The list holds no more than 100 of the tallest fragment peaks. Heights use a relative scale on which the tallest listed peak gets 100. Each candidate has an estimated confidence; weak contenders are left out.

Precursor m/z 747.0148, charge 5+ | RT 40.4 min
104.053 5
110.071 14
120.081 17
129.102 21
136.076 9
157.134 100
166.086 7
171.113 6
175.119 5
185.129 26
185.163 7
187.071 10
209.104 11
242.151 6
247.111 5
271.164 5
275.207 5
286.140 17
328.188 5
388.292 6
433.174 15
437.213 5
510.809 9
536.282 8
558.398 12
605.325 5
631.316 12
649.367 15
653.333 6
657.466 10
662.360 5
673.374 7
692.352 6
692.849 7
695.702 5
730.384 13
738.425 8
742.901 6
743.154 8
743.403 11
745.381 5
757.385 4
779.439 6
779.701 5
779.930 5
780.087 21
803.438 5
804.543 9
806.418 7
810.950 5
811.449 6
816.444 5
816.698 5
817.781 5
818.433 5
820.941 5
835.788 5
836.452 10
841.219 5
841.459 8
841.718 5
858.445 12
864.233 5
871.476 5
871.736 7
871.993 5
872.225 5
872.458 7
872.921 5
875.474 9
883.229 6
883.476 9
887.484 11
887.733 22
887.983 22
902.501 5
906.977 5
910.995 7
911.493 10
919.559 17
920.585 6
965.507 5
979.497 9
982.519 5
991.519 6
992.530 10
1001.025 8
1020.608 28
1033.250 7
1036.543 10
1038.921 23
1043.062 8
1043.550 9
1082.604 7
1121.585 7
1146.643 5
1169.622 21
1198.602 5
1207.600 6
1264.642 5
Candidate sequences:
- AIGEVM[Oxidation]PNLKGSLNGASFRVPTPTGSLTDFVAVLKK - highly likely, 90%
Elemental formula: C167H276N44O50S | Monoisotopic mass: 3730.0128 Da | Mass error: +6.7 ppm | Source protein: Glyceraldehyde-3-phosphate dehydrogenase (Amuc_1417, B2UKW7) | Location: 214-249 | Measured neutral mass: 3730.038 Da
Fragment assignments: immonium M = 104.053, immonium F = 120.081, y1-H2O = 129.102, a2 = 157.134, b2 = 185.129, b3 = 242.151, y2 = 275.207, int. GEV = 286.140, y3 = 388.292, int. GEVM[Oxidation] = 433.174, y9²⁺ = 510.809, y5 = 558.398, y6 = 657.466, y14²⁺ = 738.425, prec-H2O⁵⁺ = 743.403, y7 = 804.543, y8 = 919.559, y9 = 1020.608, y30³⁺ = 1038.921

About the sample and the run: Sample organism: Akkermansia muciniphila ATCC BAA-835. Sample details: strain: MucT (ATCC BAA-835); material: cells; medium: basal medium; treatment: vehicle control; time: 21 h. Digestion: trypsin. Instrument = Orbitrap Exploris 480; fragmentation = HCD.